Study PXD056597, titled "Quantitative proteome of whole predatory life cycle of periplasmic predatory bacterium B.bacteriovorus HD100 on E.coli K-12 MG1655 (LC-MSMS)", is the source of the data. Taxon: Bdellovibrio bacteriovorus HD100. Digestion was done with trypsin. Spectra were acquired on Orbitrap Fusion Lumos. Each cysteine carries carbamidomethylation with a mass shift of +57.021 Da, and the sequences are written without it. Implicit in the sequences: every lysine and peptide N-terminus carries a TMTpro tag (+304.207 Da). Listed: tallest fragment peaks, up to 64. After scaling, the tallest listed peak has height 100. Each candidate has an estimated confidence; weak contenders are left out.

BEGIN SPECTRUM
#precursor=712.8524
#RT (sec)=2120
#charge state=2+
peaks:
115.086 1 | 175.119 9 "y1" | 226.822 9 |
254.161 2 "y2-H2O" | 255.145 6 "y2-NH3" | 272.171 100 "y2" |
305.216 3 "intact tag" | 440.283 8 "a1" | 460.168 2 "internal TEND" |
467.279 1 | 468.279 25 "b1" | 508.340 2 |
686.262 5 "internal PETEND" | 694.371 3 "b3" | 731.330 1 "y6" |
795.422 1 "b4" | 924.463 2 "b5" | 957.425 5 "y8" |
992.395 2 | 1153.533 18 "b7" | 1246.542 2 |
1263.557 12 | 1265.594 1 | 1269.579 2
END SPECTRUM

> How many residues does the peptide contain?
9 residues.

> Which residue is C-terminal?
Arginine, i.e. R.

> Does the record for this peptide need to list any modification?
Modifications to report: none.

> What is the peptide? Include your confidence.
YPETENDPR [0.99]